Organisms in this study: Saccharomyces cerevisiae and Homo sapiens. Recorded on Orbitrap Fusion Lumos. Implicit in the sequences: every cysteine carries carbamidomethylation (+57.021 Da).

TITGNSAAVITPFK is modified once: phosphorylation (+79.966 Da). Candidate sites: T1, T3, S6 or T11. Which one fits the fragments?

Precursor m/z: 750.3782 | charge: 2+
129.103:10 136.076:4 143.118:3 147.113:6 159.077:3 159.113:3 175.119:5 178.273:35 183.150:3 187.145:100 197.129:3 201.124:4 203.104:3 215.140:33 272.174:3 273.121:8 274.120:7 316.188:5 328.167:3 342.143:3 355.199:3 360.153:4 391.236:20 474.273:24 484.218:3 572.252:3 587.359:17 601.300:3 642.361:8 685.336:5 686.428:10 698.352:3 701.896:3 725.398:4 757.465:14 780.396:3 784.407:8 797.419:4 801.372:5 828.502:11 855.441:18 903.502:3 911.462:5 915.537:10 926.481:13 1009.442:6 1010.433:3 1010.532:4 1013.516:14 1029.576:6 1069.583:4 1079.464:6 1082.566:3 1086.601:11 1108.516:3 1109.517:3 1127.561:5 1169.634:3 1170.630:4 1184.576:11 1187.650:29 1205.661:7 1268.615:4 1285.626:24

y(6) at 784.407, y(7) at 855.441 and y(8) at 926.481 can be matched with the modification on T11, but not with it on S6. The evidence from y(7) at 855.441, y(8) at 926.481 and y(9) at 1013.516 fits T11 and not T3. Agreement with b(2) at 215.140, y(7) at 855.441 and y(12) at 1285.626 is found for T11 but not for T1. Localized to T11: TITGNSAAVIT(ph)PFK.

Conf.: 0.99
Fragment matches:
mz,ion
129.103,y(1)-H2O
147.113,y(1)
159.077,TG internal
187.145,a(2)
197.129,b(2)-H2O
215.140,b(2)
273.121,TGN internal
316.188,b(3)
355.199,b(4)-H2O
360.153,TGNS internal
391.236,y(3)
474.273,y(4)-H3PO4
572.252,y(4)
587.359,y(5)-H3PO4
685.336,y(5)
686.428,y(6)-H3PO4
698.352,b(8)-H2O
757.465,y(7)-H3PO4
784.407,y(6)
797.419,b(9)-H2O
828.502,y(8)-H3PO4
855.441,y(7)
915.537,y(9)-H3PO4
926.481,y(8)
1013.516,y(9)
1029.576,y(10)-H3PO4
1086.601,y(11)-H3PO4
1127.561,y(10)
1184.576,y(11)
1187.650,y(12)-H3PO4
1285.626,y(12)